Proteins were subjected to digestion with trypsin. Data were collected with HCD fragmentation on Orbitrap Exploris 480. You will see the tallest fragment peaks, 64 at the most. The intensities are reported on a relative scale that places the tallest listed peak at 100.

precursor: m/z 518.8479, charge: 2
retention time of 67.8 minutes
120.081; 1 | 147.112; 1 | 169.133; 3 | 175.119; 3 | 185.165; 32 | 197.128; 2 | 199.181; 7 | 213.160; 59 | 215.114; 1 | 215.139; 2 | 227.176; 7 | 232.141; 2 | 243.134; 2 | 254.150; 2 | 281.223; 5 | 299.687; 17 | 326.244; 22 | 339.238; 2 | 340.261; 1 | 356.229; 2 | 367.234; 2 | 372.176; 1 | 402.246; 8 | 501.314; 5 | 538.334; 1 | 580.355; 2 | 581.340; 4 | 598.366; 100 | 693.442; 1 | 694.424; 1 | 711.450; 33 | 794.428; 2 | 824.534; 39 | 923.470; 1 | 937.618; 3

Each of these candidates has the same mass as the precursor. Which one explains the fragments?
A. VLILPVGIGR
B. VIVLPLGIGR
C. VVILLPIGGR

A.

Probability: 0.99
Peaks accounted for: 598.366 y6; 213.160 b2; 824.534 y8; 711.450 y7; 185.165 a2; 326.244 b3; 299.687 y6++; 402.246 y4; 199.181 int LI-CO; 227.176 int LI; 501.314 y5; 581.340 y6-NH3; 175.119 y1; 169.133 int PV-CO; 937.618 y9; 356.229 y7++; 197.128 int PV; 254.150 int PVG; 367.234 int LPVG; 232.141 y2; 340.261 int LIL; 694.424 y7-NH3; 215.114 y2-NH3